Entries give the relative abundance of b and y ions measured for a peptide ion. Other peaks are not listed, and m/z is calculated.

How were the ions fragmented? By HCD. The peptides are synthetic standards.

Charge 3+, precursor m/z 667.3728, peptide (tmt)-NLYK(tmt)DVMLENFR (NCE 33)
175.119	27	y1
344.213	14	b1
436.230	18	y3
457.297	11	b2
489.313	10	b4++
546.826	100	b5++
565.273	7	y4
596.361	37	b6++
620.361	8	b3
661.881	53	b7++
718.423	26	b8++
772.411	15	y10++
782.944	41	b9++
809.397	13	y6
828.953	15	y11++
839.966	31	b10++
908.466	33	y7
913.500	19	b11++

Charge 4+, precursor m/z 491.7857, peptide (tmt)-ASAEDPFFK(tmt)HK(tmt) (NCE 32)
257.171	11	y2++
290.869	2	y3+++
301.207	3	b1
339.892	9	y4+++
376.276	14	y1
388.239	5	b2
388.915	9	y5+++
421.266	100	y6+++
435.800	28	y3++
459.276	14	b3
459.608	4	y7+++
509.334	57	y4++
513.335	16	y2
582.868	26	y5++
588.319	15	b4
631.395	27	y6++
688.908	3	y7++
703.346	78	b5
726.400	4	b9++
800.399	1	b6
947.467	2	b7

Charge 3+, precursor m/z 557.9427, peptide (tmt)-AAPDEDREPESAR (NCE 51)
175.119	92	y1
246.156	11	y2
280.145	5	y5++
301.207	84	b1
333.188	41	y3
372.244	100	b2
422.717	9	y7++
462.231	17	y4
469.297	2	b3
480.231	3	y8++
492.751	7	b7++
544.752	3	y9++
557.272	5	b8++
559.283	77	y5
584.324	53	b4
670.320	12	b10++
688.326	17	y6
713.367	7	b5
828.394	12	b6

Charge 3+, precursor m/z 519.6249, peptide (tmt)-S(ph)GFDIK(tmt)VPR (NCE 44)
175.119	57	y1
272.172	57	y2
364.753	8	y4++
371.240	13	y3
397.169	9	b1
421.295	100	y5++
454.190	2	b2
478.808	8	y6++
552.342	4	y7++
580.853	13	y8++
593.817	13	b6++
601.258	5	b3
716.285	15	b4
728.498	4	y4
829.369	2	b5

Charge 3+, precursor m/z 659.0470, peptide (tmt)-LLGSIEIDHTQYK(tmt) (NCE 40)
343.254	56	b1
376.276	68	y1
453.256	6	y5++
456.338	32	b2
510.769	2	y6++
513.360	29	b3
539.339	79	y2
600.392	100	b4
604.348	10	b9++
654.872	6	b10++
667.398	54	y3
713.476	50	b5
718.901	1	b11++
760.401	2	y11++
768.445	68	y4
800.433	1	b12++
816.943	2	y12++
842.518	95	b6
905.504	13	y5
955.603	14	b7
1020.531	9	y6
1070.630	73	b8
1133.615	3	y7
1262.658	3	y8

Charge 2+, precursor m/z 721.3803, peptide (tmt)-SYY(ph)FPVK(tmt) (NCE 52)
317.202	100	b1
376.276	56	y1
475.344	11	y2
480.266	57	b2
572.397	22	y3
719.465	3	y4
723.295	14	b3
870.364	2	b4

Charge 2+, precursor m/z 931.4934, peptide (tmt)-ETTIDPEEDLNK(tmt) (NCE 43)
359.213	78	b1
376.276	49	y1
460.260	53	b2
490.319	38	y2
561.308	73	b3
603.403	44	y3
674.392	19	b4
718.430	13	y4
789.419	100	b5
847.472	9	y5
976.515	3	y6
1015.515	4	b7
1073.568	34	y7
1188.595	5	y8
1259.584	5	b9

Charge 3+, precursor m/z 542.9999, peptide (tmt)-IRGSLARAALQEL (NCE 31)
132.102	90	y1
250.181	37	b2++
261.145	16	y2
278.692	11	b3++
322.208	11	b4++
378.750	5	b5++
492.319	16	b7++
527.838	5	b8++
563.356	21	b9++
619.898	42	b10++
683.928	100	b11++
748.449	84	b12++

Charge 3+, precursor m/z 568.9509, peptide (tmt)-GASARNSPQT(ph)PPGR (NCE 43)
175.119	38	y1
232.140	4	y2
329.193	14	y3
336.703	13	b5++
358.229	6	b2
393.725	10	b6++
426.246	100	y4
437.241	21	b7++
445.261	12	b3
485.767	5	b8++
516.298	11	b4
549.796	14	b9++

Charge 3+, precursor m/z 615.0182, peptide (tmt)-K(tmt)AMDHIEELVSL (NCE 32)
110.071	1	H immonium
132.102	10	y1
219.134	37	y2
318.202	1	y3
452.770	24	b4++
521.299	62	b5++
577.841	28	b6++
642.363	26	b7++
706.884	100	b8++
763.426	35	b9++
812.960	4	b10++
904.533	4	b4

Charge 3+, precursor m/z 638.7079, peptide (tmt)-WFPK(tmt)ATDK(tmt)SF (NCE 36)
166.086	4	y1
416.250	64	b1
509.318	16	b4++
544.836	11	b5++
563.318	50	b2
595.360	5	b6++
610.376	57	y3
627.877	4	y7++
652.874	64	b7++
676.403	100	y8++
725.403	7	y4
749.937	68	y9++
826.451	12	y5
897.488	14	y6
1351.799	5	y8

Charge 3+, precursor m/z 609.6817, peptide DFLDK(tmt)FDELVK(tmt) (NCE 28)
238.176	2	y2++
263.103	43	b2
376.276	84	y1
424.739	35	b5++
475.344	100	y2
491.214	4	b4
498.274	8	b6++
555.787	8	b7++
588.428	40	y3
620.308	21	b8++
668.916	17	y7++
676.850	15	b9++
717.471	30	y4
726.429	39	y8++
782.971	18	y9++
832.498	31	y5
848.472	23	b5
979.566	12	y6
995.540	6	b6
1110.567	2	b7
1239.609	5	b8